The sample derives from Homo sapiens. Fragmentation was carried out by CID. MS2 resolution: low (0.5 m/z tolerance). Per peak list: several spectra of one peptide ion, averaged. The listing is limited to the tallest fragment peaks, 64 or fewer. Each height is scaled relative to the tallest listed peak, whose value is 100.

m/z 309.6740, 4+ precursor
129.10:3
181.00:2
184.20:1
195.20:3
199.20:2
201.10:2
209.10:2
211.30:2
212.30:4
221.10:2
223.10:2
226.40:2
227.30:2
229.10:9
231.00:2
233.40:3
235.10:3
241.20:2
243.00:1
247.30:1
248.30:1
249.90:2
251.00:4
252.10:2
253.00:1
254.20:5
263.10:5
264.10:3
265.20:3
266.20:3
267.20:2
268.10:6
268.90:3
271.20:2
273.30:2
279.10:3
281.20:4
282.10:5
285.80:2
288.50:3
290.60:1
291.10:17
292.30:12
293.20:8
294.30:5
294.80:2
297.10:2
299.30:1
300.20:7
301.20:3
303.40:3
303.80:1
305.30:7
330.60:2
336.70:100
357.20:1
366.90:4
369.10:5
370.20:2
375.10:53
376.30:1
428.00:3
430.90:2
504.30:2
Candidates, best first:
1) LDFKDRVQSK [0.95]
Elemental formula: C54H90N16O17 | Monoisotopic mass: 1234.6670 Da | Source protein: Microtubule-associated protein tau (MAPT, P10636) | Protein positions: 661-670 | Protein's organism: Homo sapiens | Order not shown by the fragments: F3-K10
Peak identities: 229.10 b2+, 336.70 y8+++, 375.10 y9+++